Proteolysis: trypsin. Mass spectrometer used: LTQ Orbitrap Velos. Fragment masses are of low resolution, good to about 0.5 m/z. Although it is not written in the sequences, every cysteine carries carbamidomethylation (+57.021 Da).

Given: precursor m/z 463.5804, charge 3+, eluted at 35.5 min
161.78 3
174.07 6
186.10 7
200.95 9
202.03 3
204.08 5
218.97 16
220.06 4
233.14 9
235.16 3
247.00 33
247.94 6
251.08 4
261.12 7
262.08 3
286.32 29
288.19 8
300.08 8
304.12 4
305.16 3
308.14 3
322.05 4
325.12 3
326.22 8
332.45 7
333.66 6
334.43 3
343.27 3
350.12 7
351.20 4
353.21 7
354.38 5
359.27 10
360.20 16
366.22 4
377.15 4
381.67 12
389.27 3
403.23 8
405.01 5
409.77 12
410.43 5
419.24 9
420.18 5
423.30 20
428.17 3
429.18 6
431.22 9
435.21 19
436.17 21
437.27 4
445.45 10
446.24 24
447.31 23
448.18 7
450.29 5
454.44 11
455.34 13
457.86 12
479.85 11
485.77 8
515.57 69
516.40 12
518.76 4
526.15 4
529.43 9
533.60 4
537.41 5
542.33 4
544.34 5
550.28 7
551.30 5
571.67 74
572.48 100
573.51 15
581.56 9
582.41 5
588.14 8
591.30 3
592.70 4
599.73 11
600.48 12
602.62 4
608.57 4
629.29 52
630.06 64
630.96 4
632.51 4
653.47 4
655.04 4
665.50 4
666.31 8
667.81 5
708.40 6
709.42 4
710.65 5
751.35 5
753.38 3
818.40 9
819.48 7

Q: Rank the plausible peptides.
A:
  MDIAIHHPWIR	secure, 99%

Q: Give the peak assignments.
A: 571.67 is y_9^2 or y_4, 515.57 is y_8^2, 629.29 is y_10^2, 247.00 is b_2, 286.32 is y_4^2, 423.30 is y_6^2, 218.97 is a_2, 360.20 is b_3, 457.86 is p-H2O^3, 409.77 is b_7^2, 479.85 is y_7^2, 818.40 is b_7, 431.22 is b_4, 288.19 is y_2, 708.40 is y_5, 544.34 is b_5, 709.42 is y_5 isotope

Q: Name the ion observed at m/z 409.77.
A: The peak at m/z 409.77 is the ion b_7^2, which here means the first 7 residues (MDIAIHH), charge 2+.

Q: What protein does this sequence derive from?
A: Alpha-crystallin B chain (Cryab, P23928), residues 1 to 11.

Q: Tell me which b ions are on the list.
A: b2, b3, b4, b5 and b7.

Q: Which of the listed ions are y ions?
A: y2, y4, y5, y6, y7, y8 and y10.